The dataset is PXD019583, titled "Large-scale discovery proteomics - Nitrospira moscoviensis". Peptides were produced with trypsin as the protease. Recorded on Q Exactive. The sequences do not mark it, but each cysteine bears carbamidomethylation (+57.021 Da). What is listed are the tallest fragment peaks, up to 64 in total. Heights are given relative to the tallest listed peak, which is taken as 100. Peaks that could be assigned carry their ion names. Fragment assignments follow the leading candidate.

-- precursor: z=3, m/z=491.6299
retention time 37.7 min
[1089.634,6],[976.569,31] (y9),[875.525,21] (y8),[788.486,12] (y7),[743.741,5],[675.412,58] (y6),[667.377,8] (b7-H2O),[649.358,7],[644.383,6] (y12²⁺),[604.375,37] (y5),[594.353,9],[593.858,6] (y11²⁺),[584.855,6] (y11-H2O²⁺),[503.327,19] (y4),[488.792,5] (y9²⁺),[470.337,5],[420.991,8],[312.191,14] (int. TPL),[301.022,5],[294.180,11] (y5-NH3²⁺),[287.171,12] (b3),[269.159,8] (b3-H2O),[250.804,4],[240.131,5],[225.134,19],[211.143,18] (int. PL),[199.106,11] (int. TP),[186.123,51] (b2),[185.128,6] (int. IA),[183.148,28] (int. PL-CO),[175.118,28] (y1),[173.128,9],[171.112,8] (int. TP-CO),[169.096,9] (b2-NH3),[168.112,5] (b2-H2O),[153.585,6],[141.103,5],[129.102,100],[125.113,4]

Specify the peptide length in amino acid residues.
Its length is 14 residues.

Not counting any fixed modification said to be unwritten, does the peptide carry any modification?
No modifications to list.

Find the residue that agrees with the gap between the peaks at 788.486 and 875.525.
They sit 87.039 apart, and that matches serine (S) (residue mass 87.032).

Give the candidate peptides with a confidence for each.
GKTPLTSIATSLKR
Confidence: firm

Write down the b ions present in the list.
b2 and b3.

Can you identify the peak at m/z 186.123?
m/z 186.123 is identified as b2, representing the first 2 residues (GK), charge 1+.

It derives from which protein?
HTH HARE-type domain-containing protein (NITMOv2_0042, A0A0K2G697), residues 134 to 147.

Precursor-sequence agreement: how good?
The computed m/z is 491.6314; the error is therefore -3.0 ppm.